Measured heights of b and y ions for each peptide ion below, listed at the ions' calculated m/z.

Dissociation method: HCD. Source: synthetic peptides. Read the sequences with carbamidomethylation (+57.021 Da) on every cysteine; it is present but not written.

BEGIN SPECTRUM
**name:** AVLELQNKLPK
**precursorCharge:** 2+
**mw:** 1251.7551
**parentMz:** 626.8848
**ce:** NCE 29
No.	m/z	rel. int.	Annotation
1	147.113	8.00	y1
2	171.113	46.00	b2
3	244.166	100.00	y2
4	284.197	21.00	b3
5	357.250	13.00	y3
6	413.239	23.00	b4
7	420.769	11.00	y7++
8	448.764	2.00	b8++
9	485.290	14.00	y8++
10	526.324	8.00	b5
11	541.832	99.02	y9++
12	591.366	18.01	y10++
13	599.388	14.00	y5
14	654.382	4.00	b6
15	727.446	32.01	y6
16	768.425	5.00	b7
17	840.530	52.00	y7
18	896.520	11.00	b8
19	969.573	52.00	y8
20	1009.604	58.01	b9
21	1082.657	56.01	y9
END SPECTRUM

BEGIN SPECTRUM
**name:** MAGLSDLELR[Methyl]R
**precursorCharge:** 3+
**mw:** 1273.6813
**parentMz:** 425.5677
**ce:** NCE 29
No.	m/z	rel. int.	Annotation
1	175.119	7.00	y1
2	203.085	8.00	b2
3	229.664	2.00	y3++
4	260.106	3.00	b3
5	350.727	25.00	y5++
6	408.240	2.00	y6++
7	451.756	15.00	y7++
8	458.320	2.00	y3
9	508.298	5.00	y8++
10	536.809	93.02	y9++
11	572.328	100.00	y10++
END SPECTRUM

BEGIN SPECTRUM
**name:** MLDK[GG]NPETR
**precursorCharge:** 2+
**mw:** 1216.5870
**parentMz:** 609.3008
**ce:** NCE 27
No.	m/z	rel. int.	Annotation
1	175.119	21.00	y1
2	245.132	26.00	b2
3	276.167	33.01	y2
4	360.159	13.00	b3
5	429.725	16.00	y6++
6	487.239	50.98	y7++
7	502.262	83.98	y4
8	543.781	43.99	y8++
9	602.297	23.00	b4
10	616.305	52.00	y5
11	716.340	26.00	b5
12	858.443	27.00	y6
13	973.470	100.00	y7
14	1086.554	22.00	y8
END SPECTRUM

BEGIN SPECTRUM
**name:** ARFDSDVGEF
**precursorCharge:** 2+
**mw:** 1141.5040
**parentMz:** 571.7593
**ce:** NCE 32
No.	m/z	rel. int.	Annotation
1	166.086	75.98	y1
2	228.146	3.00	b2
3	295.129	2.00	y2
4	346.654	2.00	b6++
5	352.150	2.00	y3
6	424.698	1.00	b8++
7	490.241	12.00	b4
8	577.273	3.00	b5
9	692.300	100.00	b6
10	791.368	26.00	b7
11	848.390	49.00	b8
12	977.432	42.99	b9
END SPECTRUM

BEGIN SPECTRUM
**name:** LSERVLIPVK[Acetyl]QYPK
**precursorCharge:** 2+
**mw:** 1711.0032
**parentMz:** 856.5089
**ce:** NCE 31
No.	m/z	rel. int.	Annotation
1	147.113	12.00	y1
2	244.166	100.00	y2
3	407.229	35.01	y3
4	454.782	4.00	b8++
5	486.267	11.00	b4
6	535.287	5.00	y4
7	589.369	12.00	b10++
8	691.930	3.00	y11++
9	698.420	16.00	b6
10	705.393	6.00	y5
11	734.930	6.00	b12++
12	811.504	100.00	b7
13	901.514	40.99	y7
14	1007.625	28.00	b9
15	1014.598	4.00	y8
16	1177.730	27.00	b10
17	1305.789	38.99	b11
18	1468.852	68.02	b12
END SPECTRUM

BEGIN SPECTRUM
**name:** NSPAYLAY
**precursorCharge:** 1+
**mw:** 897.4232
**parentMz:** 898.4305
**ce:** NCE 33
No.	m/z	rel. int.	Annotation
1	182.081	13.00	y1
2	202.082	49.00	b2
3	253.118	27.00	y2
4	299.135	41.99	b3
5	366.202	6.00	y3
6	370.172	100.00	b4
7	529.266	8.00	y4
8	533.235	81.01	b5
9	600.303	10.00	y5
10	646.320	38.99	b6
11	697.356	31.01	y6
12	717.357	23.00	b7
END SPECTRUM

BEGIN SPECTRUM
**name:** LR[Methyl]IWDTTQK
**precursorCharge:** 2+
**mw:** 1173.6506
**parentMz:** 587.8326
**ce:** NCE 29
No.	m/z	rel. int.	Annotation
1	147.113	29.00	y1
2	275.171	18.99	y2
3	284.208	2.00	b2
4	349.703	2.00	b5++
5	376.219	8.00	y3
6	397.292	2.00	b3
7	400.227	4.00	b6++
8	450.751	2.00	b7++
9	477.267	56.01	y4
10	583.371	8.00	b4
11	592.294	5.00	y5
12	698.398	100.00	b5
13	778.373	4.00	y6
14	799.446	27.00	b6
15	891.457	12.00	y7
16	900.494	54.98	b7
17	1028.552	54.98	b8
END SPECTRUM